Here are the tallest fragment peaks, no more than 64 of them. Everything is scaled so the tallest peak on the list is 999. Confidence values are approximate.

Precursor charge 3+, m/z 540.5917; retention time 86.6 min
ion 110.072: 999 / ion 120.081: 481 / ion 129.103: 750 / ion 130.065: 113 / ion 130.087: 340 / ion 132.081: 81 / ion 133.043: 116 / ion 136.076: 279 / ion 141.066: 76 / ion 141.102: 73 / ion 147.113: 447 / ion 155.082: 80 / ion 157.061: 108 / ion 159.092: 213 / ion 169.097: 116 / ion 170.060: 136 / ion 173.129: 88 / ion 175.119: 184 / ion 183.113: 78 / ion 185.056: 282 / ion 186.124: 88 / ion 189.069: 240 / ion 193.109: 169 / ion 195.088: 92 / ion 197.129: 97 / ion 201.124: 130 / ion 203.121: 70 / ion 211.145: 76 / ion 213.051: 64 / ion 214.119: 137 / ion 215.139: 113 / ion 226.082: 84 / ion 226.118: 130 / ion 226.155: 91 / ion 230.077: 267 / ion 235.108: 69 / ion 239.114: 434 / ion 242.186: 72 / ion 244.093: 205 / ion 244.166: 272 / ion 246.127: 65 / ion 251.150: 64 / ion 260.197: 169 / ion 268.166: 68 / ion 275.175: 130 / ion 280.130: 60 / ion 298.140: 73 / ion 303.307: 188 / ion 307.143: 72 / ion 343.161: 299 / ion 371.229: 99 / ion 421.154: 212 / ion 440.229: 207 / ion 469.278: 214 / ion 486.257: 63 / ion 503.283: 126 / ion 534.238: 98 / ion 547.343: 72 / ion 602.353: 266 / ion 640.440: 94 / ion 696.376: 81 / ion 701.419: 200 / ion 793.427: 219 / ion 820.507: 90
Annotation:
mz,ion
147.113,y1 +K
260.197,y2 +L
503.283,y4 +NE
602.353,y5 +V
701.419,y6 +V
230.077,b2 +DN
343.161,b3 +I
129.103,y1-18
130.087,y1-17
242.186,y2-18
371.229,y3-18
486.257,y4-17
213.051,b2-17
Top hit: DNISDENMVVNELK
Match probability: 0.99
Other candidates: none
Chemical formula: C66H110N18O27S; Bond coverage: 7 of 13; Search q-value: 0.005; Residues the ladder does not order: D1-N2, S4-M8, N11-E12

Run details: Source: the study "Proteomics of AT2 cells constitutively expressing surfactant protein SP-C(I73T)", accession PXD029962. Sampled organism(s): Mus musculus. Sample details: strain: C57BL/6J; material: isolated lung alveolar type 2 cells; genotype: Sftpc I73T knock-in (I73T/CreERT). Protein digestion was performed with trypsin. Spectra were acquired by HCD fragmentation; the instrument was Q Exactive HF.